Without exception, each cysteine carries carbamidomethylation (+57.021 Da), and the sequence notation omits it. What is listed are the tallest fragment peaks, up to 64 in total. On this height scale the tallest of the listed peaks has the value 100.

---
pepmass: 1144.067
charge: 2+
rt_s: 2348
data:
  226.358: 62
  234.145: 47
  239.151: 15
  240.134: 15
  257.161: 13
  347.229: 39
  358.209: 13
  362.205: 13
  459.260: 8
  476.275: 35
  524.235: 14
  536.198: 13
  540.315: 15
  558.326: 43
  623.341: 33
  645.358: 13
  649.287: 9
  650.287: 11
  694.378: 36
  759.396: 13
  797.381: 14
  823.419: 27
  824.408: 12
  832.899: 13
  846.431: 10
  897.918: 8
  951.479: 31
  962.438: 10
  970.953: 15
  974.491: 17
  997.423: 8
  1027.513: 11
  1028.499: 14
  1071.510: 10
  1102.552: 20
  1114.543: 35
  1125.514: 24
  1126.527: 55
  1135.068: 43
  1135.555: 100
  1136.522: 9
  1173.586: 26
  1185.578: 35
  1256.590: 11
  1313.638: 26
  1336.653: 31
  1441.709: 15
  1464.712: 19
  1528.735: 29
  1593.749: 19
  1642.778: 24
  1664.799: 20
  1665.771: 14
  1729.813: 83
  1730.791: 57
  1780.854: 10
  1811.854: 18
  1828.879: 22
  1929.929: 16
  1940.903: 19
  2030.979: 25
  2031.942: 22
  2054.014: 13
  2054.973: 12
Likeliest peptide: KQTTVSNSQQAYQEAFEISK 0.99
PTMs: none
Monoisotopic mass: 2286.1128 Da
Backbone bonds with an ion: 17 of 19
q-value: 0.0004
Organism: Homo sapiens
Observed mass: 2286.119 Da
Residues whose order the peaks leave open: K1-Q2, S19-K20
Peak assignments:
  1135.555 precursor-NH3 2+
  1729.813 y15
  234.145 y2
  1135.068 precursor-H2O 2+
  558.326 b5
  347.229 y3
  694.378 y6
  476.275 y4
  1185.578 y10
  1114.543 y9
  623.341 y5
  1336.653 b12
  951.479 y8
  1528.735 y13
  823.419 y7
  1313.638 y11
  1173.586 b11
  2030.979 y18
  1642.778 y14
  1828.879 y16
  1664.799 b15
  1102.552 b10
  1593.749 b14
  1464.712 b13
  1940.903 b17
  1811.854 b16
  974.491 b9
  1929.929 y17
  1441.709 y12
  239.151 b2-H2O
  540.315 b5-H2O
  970.953 b17 2+
  240.134 b2-NH3
  797.381 b14 2+
  759.396 b7
  832.899 b15 2+
  257.161 b2
  358.209 b3
  645.358 b6
  962.438 b17-NH3 2+
  1071.510 y19-NH3 2+
  846.431 b8
  459.260 b4
  897.918 b16-NH3 2+

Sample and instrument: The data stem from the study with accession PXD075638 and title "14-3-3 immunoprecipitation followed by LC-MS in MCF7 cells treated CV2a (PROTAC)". Sample: Homo sapiens. Recorded for this sample: strain: MCF7; material: cells; extract: pan-14-3-3 immunoprecipitation. Protein cleavage by trypsin. Which instrument and fragmentation? Orbitrap Exploris 480 and HCD.